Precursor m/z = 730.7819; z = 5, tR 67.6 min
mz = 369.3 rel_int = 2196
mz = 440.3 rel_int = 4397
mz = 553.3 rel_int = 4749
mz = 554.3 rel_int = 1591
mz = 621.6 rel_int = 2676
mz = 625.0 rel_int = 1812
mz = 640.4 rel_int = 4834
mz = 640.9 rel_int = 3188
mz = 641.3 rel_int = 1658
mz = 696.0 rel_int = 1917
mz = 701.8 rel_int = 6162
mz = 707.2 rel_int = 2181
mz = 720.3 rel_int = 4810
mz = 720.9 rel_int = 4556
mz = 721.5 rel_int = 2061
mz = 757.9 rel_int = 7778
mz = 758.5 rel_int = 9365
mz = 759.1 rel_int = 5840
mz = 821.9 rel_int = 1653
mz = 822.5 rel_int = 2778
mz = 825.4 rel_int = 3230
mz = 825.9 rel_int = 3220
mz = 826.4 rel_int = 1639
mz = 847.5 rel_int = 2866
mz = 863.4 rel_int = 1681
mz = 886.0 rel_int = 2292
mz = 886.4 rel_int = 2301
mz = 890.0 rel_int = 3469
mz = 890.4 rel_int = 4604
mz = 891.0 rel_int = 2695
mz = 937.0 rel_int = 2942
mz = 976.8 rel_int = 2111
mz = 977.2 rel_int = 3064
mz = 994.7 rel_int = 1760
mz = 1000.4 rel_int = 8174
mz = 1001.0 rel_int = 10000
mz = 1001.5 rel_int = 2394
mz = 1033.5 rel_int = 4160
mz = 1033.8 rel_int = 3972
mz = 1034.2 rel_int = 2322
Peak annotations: {"y3": 369.3, "y4": 440.3, "y5": 553.3, "y5 M+1": 554.3, "y19^3": 625.0, "b11^2": 720.3, "y15^2": 757.9, "y16^2": 821.9, "b13^2": 825.4, "b5": 847.5, "y18^2": 886.0, "b14^2": 890.0, "b26^3": 976.8, "b27^3": 1000.4, "y20^2": 1001.0, "b28^3": 1033.5}
ID: [TMTpro]-LGAWDGPHATEPLETGAQPPRPASGEAVLAGHR (very likely)
Modifications: a TMTpro tag on the N-terminus
Chemical formula: C154[13C]7H250N46[15N]2O49
Matched intensity: 45%
Bonds covered: 12 of 32
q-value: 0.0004
Protein's organism: Streptomyces formicae
Measured neutral mass: 3648.873 Da
Residues whose order the peaks leave open: L1-D5, G6-E11, P12-L13, G16-A17, P19-E26, G31-R33

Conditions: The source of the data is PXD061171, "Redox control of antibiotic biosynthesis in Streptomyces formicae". This one is from Streptomyces formicae. Digested with trypsin. Precursors were fragmented using CID; instrument: Orbitrap Eclipse. Fragment m/z values are accurate only to about 0.5.